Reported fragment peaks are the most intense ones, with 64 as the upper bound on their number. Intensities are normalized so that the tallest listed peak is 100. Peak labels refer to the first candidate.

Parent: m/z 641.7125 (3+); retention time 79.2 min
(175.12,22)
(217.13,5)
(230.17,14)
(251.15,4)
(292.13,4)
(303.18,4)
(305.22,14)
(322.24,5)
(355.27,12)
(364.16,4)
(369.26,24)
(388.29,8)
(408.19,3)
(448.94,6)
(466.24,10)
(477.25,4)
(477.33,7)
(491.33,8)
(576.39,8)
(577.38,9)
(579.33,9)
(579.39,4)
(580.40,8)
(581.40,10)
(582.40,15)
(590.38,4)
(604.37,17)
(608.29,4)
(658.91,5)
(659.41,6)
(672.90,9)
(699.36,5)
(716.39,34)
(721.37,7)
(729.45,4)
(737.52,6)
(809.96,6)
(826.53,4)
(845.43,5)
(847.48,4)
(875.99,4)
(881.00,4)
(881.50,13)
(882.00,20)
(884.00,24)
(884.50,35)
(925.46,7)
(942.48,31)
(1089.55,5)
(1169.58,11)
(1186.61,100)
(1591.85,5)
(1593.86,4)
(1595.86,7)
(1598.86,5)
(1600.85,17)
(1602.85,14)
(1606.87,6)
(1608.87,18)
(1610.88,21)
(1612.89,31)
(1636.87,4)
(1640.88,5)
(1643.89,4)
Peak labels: 175.12 y1, 303.18 y2, 466.24 y3, 579.33 y4, 716.39 y5, 845.43 y6, 942.48 y7, 1089.55 y8, 1186.61 y9, 737.52 b1, 369.26 b1 2+, 491.33 b3 2+, 604.37 b5 2+, 672.90 b6 2+, 729.45 b7 2+, 699.36 y5-NH3, 925.46 y7-NH3, 1169.58 y9-NH3, 251.15 int. HL, 292.13 int. YQ, 364.16 int. PEH, 477.25 int. PEHL, 608.29 int. PFPEH, 721.37 int. PFPEHL, 305.22 intact tag
Putative peptide: (+304.21)-K(+304.21)PFPEHLYQR
Estimated probability: 99%
Formula: C78[13C]14H141N19[15N]4O21; Share of listed intensity explained: 48%; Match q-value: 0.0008; Precursor neutral mass: 1922.116 Da; Residues the ladder does not order: none

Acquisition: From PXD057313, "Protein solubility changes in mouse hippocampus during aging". The biological source of the sample is Mus musculus. The sample: run type: fraction series; material: hippocampus; fraction: 11. The peptides result from digestion with trypsin. The instrument in this experiment was Orbitrap Exploris 480; ions were fragmented by HCD.